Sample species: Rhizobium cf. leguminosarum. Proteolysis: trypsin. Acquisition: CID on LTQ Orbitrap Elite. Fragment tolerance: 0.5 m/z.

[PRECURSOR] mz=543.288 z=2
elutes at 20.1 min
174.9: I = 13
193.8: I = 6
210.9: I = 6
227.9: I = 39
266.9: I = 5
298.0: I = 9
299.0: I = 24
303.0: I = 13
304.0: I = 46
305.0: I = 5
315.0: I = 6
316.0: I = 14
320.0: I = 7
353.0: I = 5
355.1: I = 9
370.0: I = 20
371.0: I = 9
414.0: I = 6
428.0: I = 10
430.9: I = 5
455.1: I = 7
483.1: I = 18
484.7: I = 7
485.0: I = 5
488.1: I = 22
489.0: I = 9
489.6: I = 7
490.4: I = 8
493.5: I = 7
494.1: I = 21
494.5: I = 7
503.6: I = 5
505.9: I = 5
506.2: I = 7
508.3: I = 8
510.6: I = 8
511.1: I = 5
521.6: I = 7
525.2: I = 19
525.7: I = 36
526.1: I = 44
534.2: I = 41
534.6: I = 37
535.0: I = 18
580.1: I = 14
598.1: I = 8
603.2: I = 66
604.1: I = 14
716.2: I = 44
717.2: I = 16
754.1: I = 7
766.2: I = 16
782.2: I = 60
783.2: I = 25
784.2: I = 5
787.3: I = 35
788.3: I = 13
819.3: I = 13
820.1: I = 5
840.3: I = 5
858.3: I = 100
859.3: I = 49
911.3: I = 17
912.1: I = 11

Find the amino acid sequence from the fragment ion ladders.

The precursor ion (m/z 543.288, charge 2+) has a neutral mass of 1084.561 Da.

y ions read from the C-terminal end; the starting point is water plus a proton (19.018):
y1 174.9: +155.9 = R
y2 303.0: +128.1 = K/Q
y3 430.9: +127.9 = K/Q
y4 488.1: +57.2 = G
y5 603.2: +115.1 = D
y6 716.2: +113.0 = L/I
y7 787.3: +71.1 = A
y8 858.3: +71.0 = A
From the end of the y ladder to the whole peptide (MH+): 227.3 = a gap, perhaps A + R, or K/Q + V, or L/I + N

b series, read from the N-terminus, starting from a proton (1.007):
b2 227.9: +226.9 = a gap, perhaps A + R, or K/Q + V, or L/I + N
b3 299.0: +71.1 = A
b4 370.0: +71.0 = A
b5 483.1: +113.1 = L/I
b6 598.1: +115.0 = D
b 911.3: +313.2 = an unassigned stretch
MH+ - H2O - last b ion: 156.3 = R

That gives [gap 226.9]AALDG(K/Q)(K/Q)R; these steps do not settle the rest. L is written for L/I.

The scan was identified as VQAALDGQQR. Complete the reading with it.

- VQ: calculated 227.127, observed 226.9
The whole peptide comes to 1084.563 Da, against 1084.561 measured.

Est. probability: 0.99
Identified fragments:
mz,ion
174.9,y1
210.9,b2-NH3
227.9,b2
299.0,b3
303.0,y2
353.0,b4-NH3
370.0,b4
414.0,y3-NH3
430.9,y3
455.1,a5
483.1,b5
488.1,y4
489.0,y4 isotope
494.1,y9++
534.2,prec-H2O++
580.1,b6-H2O
598.1,b6
603.2,y5
604.1,y5 isotope
716.2,y6
717.2,y6 isotope
766.2,b8-NH3
787.3,y7
788.3,y7 isotope
840.3,y8-H2O
858.3,y8
859.3,y8 isotope
911.3,b9
912.1,b9 isotope